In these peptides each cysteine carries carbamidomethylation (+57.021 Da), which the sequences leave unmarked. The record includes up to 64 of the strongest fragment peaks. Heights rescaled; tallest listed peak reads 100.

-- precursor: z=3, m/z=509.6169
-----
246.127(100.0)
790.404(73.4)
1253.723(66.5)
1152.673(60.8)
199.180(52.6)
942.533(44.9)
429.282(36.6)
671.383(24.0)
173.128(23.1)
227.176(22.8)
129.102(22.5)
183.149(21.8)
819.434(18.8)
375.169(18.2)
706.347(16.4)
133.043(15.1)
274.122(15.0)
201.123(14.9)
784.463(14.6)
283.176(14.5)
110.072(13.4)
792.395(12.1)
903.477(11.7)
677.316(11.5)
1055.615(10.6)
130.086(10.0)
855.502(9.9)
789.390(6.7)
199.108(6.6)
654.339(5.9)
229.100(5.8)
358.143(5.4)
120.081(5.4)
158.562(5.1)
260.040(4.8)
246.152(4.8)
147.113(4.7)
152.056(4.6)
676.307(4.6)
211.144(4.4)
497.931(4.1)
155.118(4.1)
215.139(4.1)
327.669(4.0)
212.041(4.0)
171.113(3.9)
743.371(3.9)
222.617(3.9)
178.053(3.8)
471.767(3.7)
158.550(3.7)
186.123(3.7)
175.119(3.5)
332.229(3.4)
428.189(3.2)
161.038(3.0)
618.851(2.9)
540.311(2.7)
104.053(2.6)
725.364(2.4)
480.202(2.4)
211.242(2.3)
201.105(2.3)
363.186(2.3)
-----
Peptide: CITPISALNQPGKK
Estimated confidence: confident
Modifications: only the fixed ones
Precursor error: +0.1 ppm
Intensity explained: 63%
Backbone bonds with an ion: 10 of 13
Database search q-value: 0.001
Precursor neutral mass: 1525.829 Da
Ions assigned: 129.102 = y1-H2O; 130.086 = y1-NH3; 133.043 = a1; 147.113 = y1; 171.113 = int. TP-CO; 173.128 = int. IS-CO; 183.149 = int. PI-CO; 186.123 = int. GK; 199.108 = int. TP; 201.123 = int. IS; 211.144 = int. PI; 215.139 = int. IT; 246.127 = a2; 274.122 = b2; 283.176 = int. PGK; 332.229 = y3; 375.169 = b3; 429.282 = y4; 471.767 = y9++; 540.311 = y5-NH3; 618.851 = y12-NH3++; 671.383 = y6; 725.364 = b7-H2O; 743.371 = b7; 784.463 = y7; 855.502 = y8; 942.533 = y9; 1055.615 = y10; 1152.673 = y11; 1253.723 = y12

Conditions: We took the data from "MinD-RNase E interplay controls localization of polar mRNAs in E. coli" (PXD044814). The material is from Escherichia coli. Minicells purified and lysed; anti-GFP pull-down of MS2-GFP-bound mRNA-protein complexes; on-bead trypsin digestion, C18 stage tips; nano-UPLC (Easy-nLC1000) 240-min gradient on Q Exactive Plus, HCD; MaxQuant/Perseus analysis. Conditions of this sample: strain: chi1488 (minicell-producing); material: minicells (cell poles); extract: anti-GFP pull-down of MS2-GFP-bound RNA, on-bead tryptic digest. The digest was prepared with trypsin. Instrument | Q Exactive Plus. The peak lists were processed by MaxQuant, which moves fragments of known charge to their 1+ m/z.